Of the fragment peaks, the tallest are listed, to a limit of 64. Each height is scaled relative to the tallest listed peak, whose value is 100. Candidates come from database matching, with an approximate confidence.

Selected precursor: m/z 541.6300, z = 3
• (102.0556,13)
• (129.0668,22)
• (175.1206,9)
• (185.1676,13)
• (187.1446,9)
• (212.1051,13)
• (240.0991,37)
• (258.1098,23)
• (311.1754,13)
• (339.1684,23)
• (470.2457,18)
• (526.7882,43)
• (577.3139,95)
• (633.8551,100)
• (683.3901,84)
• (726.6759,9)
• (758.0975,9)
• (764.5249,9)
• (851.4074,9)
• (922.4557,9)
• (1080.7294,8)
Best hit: EQVLTLAGRFEGFR
Chance of being right: 0.90
Modified residues: none | Formula: C73H115N21O21 | Calculated monoisotopic mass: 1621.8576 Da | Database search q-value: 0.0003 | Order taken from the database: E1-Q2, A7-F13
Fragment assignments:
mz,ion
102.0556,a1
129.0668,int. AG
175.1206,y1
240.0991,b2-H2O
258.1098,b2
339.1684,b3-H2O
470.2457,y8(2+)
526.7882,y9(2+)
577.3139,y10(2+)
633.8551,y11(2+)
683.3901,y12(2+)
922.4557,y8-NH3

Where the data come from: Conditions of this sample: material: cells; genotype: wild type; treatment: electron donor: ethanol; dose: 20 mM; medium: sulfate basal medium with cobalt and vitamin B12; time: mid-exponential phase. Digestion: trypsin. Run on Orbitrap Exploris 480, fragmented with HCD.